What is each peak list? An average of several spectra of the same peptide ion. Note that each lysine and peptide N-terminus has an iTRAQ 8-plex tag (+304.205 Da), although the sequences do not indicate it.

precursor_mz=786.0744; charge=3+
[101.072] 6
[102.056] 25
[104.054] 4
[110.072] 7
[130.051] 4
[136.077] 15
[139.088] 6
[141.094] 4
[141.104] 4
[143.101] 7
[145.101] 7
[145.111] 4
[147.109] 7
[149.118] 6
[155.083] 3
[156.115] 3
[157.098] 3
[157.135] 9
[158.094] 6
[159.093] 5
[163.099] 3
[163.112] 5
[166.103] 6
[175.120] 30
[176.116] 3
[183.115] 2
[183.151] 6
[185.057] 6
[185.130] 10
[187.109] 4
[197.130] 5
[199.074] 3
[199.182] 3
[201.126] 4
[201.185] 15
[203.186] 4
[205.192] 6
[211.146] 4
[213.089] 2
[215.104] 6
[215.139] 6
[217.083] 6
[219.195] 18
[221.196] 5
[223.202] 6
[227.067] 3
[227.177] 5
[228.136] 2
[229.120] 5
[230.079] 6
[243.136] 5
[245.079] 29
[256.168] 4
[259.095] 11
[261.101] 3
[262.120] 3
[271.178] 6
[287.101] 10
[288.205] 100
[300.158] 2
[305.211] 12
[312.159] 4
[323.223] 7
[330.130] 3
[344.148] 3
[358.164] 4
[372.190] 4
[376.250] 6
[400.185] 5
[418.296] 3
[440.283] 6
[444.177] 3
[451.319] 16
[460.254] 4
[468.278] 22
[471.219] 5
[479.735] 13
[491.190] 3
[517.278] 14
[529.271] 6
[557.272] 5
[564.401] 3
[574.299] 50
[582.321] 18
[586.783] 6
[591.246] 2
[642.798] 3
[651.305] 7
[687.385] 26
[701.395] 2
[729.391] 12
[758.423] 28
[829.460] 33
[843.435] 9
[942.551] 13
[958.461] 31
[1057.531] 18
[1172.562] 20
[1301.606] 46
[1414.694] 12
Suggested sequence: YNFNDVDELLAAIGGGDIR
Estimated probability: 99%
PTMs: only the fixed ones; Formula: C97[13C]7H162N27[15N]O34; Theoretical neutral mass: 2355.2013 Da; From protein: GTP pyrophosphokinase (relA, P0AG20); Position in protein: 534-552
What each peak is: 102.056 imm(E) | 136.077 imm(Y) | 157.135 internal LA-CO | 158.094 y1-NH3 | 175.120 y1 | 185.130 internal LA | 187.109 internal DV-CO | 199.182 internal LL-CO | 201.126 internal DI-CO | 215.104 internal DV | 215.139 internal EL-CO | 217.083 internal DE-CO | 227.067 internal DE-H2O | 227.177 internal LL | 228.136 internal IGG | 229.120 internal DI | 230.079 internal ND | 243.136 internal EL | 245.079 internal DE | 256.168 internal LAA | 262.120 internal NF | 271.178 y2-NH3 | 287.101 internal GGGD | 288.205 y2 | 305.211 cleaved tag | 330.130 internal DVD | 344.148 internal VDE | 358.164 internal DEL | 440.283 a1 | 444.177 internal NDVD | 460.254 y4 | 468.278 b1 | 491.190 internal NFND | 517.278 y5 | 557.272 y6-NH3 | 574.299 y6 | 582.321 b2 | 687.385 y7 | 701.395 a3 | 729.391 b3 | 758.423 y8 | 829.460 y9 | 843.435 b4 | 942.551 y10 | 958.461 b5 | 1057.531 b6 | 1172.562 b7 | 1301.606 b8 | 1414.694 b9

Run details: This sample is of Escherichia coli origin. MS/MS fragmentation: HCD.